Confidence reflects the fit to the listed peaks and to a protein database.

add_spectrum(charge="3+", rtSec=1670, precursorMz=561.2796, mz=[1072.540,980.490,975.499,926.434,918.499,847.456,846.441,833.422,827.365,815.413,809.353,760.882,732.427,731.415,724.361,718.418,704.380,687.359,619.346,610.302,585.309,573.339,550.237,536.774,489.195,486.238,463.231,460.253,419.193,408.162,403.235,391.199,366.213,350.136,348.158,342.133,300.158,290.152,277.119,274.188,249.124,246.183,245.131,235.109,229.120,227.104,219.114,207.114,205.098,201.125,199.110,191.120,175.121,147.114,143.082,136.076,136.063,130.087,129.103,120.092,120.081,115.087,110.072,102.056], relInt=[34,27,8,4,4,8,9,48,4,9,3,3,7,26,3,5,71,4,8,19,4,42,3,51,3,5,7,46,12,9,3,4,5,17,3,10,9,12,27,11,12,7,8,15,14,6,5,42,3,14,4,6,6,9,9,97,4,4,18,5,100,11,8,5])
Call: YADLFPEDPMKEVK
Probability: 99%
Alternatives: none
PTMs: none
Calculated mass: 1680.8069 Da
Mass error: +6.0 ppm
Matched intensity: 54%
Cleavages seen: 8 of 13
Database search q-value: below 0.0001
Protein: Sporulation stage V, protein R (DEACI_1902, A0A8S0W329)
Measured neutral mass: 1680.817 Da
Order not shown by the fragments: Y1-A2, P6-E7, P9-E12
Assignments:
| m/z | ion |
|---|---|
| 147.114 | y1+ |
| 246.183 | y2+ |
| 731.415 | y6+ |
| 366.213 | y6++ |
| 846.441 | y7+ |
| 1072.540 | y9+ |
| 536.774 | y9++ |
| 610.302 | y10++ |
| 724.361 | y12++ |
| 235.109 | b2+ |
| 350.136 | b3+ |
| 129.103 | y1-H2O+ |
| 130.087 | y1-NH3+ |
| 207.114 | a2+ |
| 199.110 | internal PE-CO |
| 201.125 | internal DL-CO |
| 227.104 | internal PE |
| 229.120 | internal DL |
| 245.131 | internal FP |
| 300.158 | internal ADL |
| 342.133 | internal PED |
| 486.238 | internal PMKE |
| 585.309 | internal PMKEV |
| 102.056 | Imm-E |
| 120.081 | Imm-F |
| 136.076 | Imm-Y |
Looks chimeric with: AAFEMIGEVR (2+, m/z 561.79): b2+ 143.082, y1+ 175.121, y2+ 274.188, b3+ 290.152, b4+ 419.193, y4+ 460.253, b5+ 550.237, y5+ 573.339, y6+ 704.380, y7+ 833.422, y8+ 980.490

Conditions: The biological material was derived from Acididesulfobacillus acetoxydans. The sample: strain: DSM 29876; material: cells; medium: anoxic basal medium with glycerol and yeast extract; time: mid-exponential phase; treatment: nitrate as electron acceptor (20 mM nitrate). Protease: trypsin. MS2 spectra: HCD, acquired on Orbitrap Exploris 480.